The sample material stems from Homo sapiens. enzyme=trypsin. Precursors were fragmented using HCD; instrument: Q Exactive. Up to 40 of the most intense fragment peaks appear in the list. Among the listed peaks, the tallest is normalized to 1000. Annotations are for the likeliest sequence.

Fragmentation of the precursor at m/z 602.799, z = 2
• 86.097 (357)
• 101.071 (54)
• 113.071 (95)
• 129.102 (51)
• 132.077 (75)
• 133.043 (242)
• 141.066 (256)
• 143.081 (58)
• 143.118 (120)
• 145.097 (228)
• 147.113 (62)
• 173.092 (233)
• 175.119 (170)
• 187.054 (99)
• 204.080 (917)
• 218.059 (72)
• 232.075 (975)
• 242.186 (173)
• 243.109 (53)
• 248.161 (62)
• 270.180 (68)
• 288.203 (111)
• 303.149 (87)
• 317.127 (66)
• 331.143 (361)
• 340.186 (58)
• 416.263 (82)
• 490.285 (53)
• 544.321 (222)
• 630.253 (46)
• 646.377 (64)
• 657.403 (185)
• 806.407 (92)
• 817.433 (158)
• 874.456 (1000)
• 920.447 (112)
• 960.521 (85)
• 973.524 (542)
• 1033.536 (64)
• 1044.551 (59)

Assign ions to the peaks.
imm. L/I 86.097, imm. Q 101.071, a1+ 133.043, y1+ 175.119, a2+ 204.080, int. GC(cam) 218.059, b2+ 232.075, y2+ 288.203, a3+ 303.149, int. VGC(cam) 317.127, b3+ 331.143, y3+ 416.263, y4+ 544.321, y5+ 657.403, y6+ 817.433, y7+ 874.456, y8+ 973.524

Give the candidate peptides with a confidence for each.
C(cam)AVGC(cam)IQQLR - confident

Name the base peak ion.
Peak at m/z 874.456, assigned y7+: the last 7 residues (GCIQQLR), charge 1+.

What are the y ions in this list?
y1, y2, y3, y4, y5, y6, y7 and y8.

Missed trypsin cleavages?
Missed sites: 0.

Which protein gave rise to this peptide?
Multifunctional protein CAD (CAD, P27708), residues 954 to 963.